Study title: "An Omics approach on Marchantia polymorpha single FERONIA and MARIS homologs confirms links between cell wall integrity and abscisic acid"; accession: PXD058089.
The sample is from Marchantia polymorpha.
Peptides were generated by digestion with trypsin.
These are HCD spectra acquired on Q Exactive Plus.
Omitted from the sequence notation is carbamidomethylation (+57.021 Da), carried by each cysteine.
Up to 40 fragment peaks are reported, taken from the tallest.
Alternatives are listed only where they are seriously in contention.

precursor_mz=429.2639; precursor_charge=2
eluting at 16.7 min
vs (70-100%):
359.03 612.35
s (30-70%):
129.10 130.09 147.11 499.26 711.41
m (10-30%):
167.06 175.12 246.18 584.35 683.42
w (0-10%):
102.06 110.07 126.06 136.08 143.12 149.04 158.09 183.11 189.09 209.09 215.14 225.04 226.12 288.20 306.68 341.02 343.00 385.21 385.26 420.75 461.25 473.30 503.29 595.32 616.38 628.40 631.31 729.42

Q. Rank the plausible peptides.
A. RVENLVK, 0.99

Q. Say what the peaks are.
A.
147.11: y1
246.18: y2
473.30: y4
499.26: b4
612.35: b5
306.68: b5^2+
711.41: b6
129.10: y1-18
130.09: y1-17
595.32: b5-17
584.35: a5
683.42: a6
420.75: p-17^2+
102.06: immonium E